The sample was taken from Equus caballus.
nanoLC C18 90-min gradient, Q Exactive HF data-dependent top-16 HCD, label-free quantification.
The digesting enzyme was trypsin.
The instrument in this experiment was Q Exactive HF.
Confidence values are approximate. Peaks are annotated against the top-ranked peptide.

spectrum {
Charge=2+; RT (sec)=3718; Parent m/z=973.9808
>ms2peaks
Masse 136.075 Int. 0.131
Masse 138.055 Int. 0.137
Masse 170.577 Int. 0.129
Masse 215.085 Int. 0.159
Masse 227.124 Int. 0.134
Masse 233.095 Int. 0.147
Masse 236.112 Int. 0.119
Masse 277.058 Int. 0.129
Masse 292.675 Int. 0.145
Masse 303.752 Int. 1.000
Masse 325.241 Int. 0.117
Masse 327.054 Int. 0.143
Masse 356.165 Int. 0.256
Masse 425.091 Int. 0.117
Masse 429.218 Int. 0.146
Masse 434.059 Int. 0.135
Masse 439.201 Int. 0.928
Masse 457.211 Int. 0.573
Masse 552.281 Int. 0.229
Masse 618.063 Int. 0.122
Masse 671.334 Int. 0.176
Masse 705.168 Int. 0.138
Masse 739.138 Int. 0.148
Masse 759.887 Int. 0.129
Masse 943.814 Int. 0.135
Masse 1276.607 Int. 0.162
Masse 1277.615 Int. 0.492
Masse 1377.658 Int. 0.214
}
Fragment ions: 356.165: b3; 429.218: a4; 439.201: b4-H2O; 457.211: b4; 552.281: b5-H2O; 671.334: b6; 1276.607: y11; 1377.658: y12
Best match: (pyro)-QLMTLTSELSQARDENK
Confidence: good, 90%
Mods: cyclisation to pyroglutamate on the N-terminus
Molecular formula: C80H135N23O31S
Theoretical neutral mass: 1945.9415 Da
Error: +2.8 ppm
Intensity explained: 41%
Observed mass: 1945.947 Da